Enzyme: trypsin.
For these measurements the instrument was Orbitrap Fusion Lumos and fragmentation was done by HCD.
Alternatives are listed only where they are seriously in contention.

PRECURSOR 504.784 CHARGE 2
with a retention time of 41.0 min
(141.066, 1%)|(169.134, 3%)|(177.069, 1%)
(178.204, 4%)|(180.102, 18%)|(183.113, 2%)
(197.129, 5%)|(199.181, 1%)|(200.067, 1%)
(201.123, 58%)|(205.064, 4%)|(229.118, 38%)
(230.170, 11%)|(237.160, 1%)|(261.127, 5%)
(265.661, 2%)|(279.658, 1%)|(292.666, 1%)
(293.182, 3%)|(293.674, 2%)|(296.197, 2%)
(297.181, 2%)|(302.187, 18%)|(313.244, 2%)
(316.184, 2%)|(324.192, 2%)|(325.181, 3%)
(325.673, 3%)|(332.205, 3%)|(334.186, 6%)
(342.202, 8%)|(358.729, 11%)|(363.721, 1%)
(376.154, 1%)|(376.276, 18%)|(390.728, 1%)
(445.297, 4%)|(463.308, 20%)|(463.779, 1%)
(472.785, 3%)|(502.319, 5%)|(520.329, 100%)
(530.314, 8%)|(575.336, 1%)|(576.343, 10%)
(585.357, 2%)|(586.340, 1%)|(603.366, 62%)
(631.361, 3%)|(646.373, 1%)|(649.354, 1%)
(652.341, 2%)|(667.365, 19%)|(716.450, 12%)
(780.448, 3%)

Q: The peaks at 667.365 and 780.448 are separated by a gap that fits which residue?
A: It works out to 113.083, which fits leucine or isoleucine (L/I) (residue mass 113.084).

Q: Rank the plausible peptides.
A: DLLM[Oxidation]GSK[TMT6plex] (confidence 0.99)

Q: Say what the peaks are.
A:
y1 376.28
y2 463.31
y3 520.33
y4 667.37
y4++ 334.19
y5 780.45
y5++ 390.73
b2 229.12
b3 342.20
y2-H2O 445.30
y3-H2O 502.32
y4-CH4SO 603.37
y4-H2O 649.35
y4-CH4SO++ 302.19
y4-H2O++ 325.18
y4-NH3++ 325.67
y5-CH4SO 716.45
y5-CH4SO++ 358.73
b3-H2O 324.19
a2 201.12
precursor-CH4SO++ 472.79
int. M[Oxidation]G-CO 177.07
int. M[Oxidation]G 205.06
int. LM[Oxidation] 261.13
intact tag 230.17

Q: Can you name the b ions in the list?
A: b2 and b3.